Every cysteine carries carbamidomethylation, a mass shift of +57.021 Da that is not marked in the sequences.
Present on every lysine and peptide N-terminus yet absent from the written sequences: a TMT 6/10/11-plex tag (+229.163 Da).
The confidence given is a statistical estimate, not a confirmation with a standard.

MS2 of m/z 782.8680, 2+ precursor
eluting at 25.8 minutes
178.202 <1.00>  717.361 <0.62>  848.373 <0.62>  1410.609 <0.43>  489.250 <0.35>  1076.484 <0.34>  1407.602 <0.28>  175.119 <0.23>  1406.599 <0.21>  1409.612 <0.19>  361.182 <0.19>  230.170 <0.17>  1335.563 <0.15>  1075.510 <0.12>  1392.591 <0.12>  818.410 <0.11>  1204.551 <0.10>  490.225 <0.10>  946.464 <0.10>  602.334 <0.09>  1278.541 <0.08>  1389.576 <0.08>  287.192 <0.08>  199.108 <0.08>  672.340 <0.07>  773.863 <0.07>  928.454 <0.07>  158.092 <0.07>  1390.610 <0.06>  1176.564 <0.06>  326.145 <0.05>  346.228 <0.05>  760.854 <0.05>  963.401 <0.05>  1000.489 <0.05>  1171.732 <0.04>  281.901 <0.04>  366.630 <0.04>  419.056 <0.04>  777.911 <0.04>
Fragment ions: 175.12 = y1 | 361.18 = y3 | 490.23 = y4 | 848.37 = y7 | 963.40 = y8 | 1076.48 = y9 | 1278.54 = y11 | 287.19 = b1 | 489.25 = b3 | 602.33 = b4 | 717.36 = b5 | 818.41 = b6 | 946.46 = b7 | 1075.51 = b8 | 1204.55 = b9 | 1390.61 = b11 | 158.09 = y1-NH3 | 928.45 = b7-H2O | 346.23 = a2 | 1176.56 = a9 | 773.86 = prec-H2O^2 | 230.17 = cleaved tag
Likeliest peptide: GSDLDTQEEGER (99%)
Modifications: only the fixed ones
Elemental formula: C59[13C]4H102N17[15N]O28
Theoretical neutral mass: 1563.7215 Da
Precursor mass error: -0.1 ppm
Source protein: RNA polymerase II subunit A C-terminal domain phosphatase (Ctdp1, Q7TSG2)
Organism: Mus musculus
Measured neutral mass: 1563.721 Da

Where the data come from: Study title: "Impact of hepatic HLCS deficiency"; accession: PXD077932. The sample analysed here came from Mus musculus. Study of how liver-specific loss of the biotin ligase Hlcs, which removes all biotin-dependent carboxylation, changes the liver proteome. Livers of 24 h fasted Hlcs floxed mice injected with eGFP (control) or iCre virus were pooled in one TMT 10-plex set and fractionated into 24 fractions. Sample details: run type: fraction series; material: liver; genotype: Hlcs floxed; time: 24 h fasted; tmt mix: eGFP-injected control and iCre-injected Hlcs liver knockout; fraction: 12. The peptides come from proteins digested with trypsin. Fragmentation by HCD; spectra measured on Orbitrap Fusion Lumos.